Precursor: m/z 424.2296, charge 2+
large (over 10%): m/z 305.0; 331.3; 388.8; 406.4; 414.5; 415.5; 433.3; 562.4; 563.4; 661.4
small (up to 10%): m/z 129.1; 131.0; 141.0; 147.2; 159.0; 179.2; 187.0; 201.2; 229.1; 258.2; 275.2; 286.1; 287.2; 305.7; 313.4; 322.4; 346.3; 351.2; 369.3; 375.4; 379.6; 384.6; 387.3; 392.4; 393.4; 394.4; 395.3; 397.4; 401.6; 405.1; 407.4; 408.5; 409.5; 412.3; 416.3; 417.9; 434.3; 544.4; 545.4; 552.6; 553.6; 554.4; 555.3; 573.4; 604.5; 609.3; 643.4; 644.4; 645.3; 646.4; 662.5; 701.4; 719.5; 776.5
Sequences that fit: {"ADVESAKK": 0.99}
Modified residues: none
Chemical formula: C35H62N10O14
Calculated mass: 846.4447 Da
Protein: Cytosol non-specific dipeptidase (pepD, Q189Q4)
Position in protein: 270-277
Order taken from the database: none
Fragment assignments:
147.2 → y1
187.0 → b2
275.2 → y2
331.3 → y6(2+)
346.3 → y3
388.8 → y7(2+)
415.5 → precursor-H2O(2+)
433.3 → y4
434.3 → y4 isotope
544.4 → y5-H2O
555.3 → b6-H2O
562.4 → y5
563.4 → y5 isotope
573.4 → b6
643.4 → y6-H2O
644.4 → y6-NH3
645.3 → y6-NH3 isotope
661.4 → y6
662.5 → y6 isotope
701.4 → b7
776.5 → y7

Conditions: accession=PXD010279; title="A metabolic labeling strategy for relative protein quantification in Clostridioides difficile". The sample was sourced from Clostridioides difficile 630. Sample details: strain: 630Δerm; material: cells; extract: cytosolic protein fraction; medium: brain heart infusion (BHI) complex medium; time: late exponential phase; internal standard: 15N-labelled cells grown on 15N-CDCM. The digest was prepared with trypsin. Fragment spectra were generated by CID and measured on LTQ Orbitrap Velos. The fragment scans are low resolution (about ±0.5 m/z).